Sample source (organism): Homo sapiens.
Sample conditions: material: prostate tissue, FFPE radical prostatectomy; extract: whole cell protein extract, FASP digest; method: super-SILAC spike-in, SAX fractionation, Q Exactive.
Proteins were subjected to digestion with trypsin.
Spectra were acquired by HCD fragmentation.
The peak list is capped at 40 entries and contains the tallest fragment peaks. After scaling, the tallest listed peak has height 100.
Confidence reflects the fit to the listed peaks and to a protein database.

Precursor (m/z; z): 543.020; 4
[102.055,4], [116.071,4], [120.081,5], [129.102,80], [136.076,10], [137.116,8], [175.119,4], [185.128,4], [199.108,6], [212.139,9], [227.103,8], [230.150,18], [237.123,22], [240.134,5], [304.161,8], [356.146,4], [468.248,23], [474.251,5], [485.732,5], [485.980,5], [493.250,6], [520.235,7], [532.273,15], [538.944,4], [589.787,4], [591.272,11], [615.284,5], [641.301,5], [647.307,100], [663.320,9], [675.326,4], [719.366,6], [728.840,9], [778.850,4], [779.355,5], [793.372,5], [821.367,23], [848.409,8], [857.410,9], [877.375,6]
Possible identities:
1. TKPEEKMFDSKEKASEER (0.99)
PTMs: none
Elemental formula: C91H149N25O34S
Intensity explained: 54%
Protein match: Synemin (SYNM, O15061)
Observed mass: 2168.051 Da
Marked peaks:
102.055: immonium E
120.081: immonium F
175.119: y1
199.108: int. PE-28
212.139: b2-18
227.103: int. PE
230.150: b2
304.161: y2
356.146: int. PEE
485.732: y16^4
485.980: y16^4 M+1
520.235: y4
532.273: y9^2
589.787: y10^2
591.272: y5
615.284: int. PEEKM
647.307: y16^3
663.320: y11^2
719.366: y6
728.840: y12^2
848.409: y7
857.410: y14^2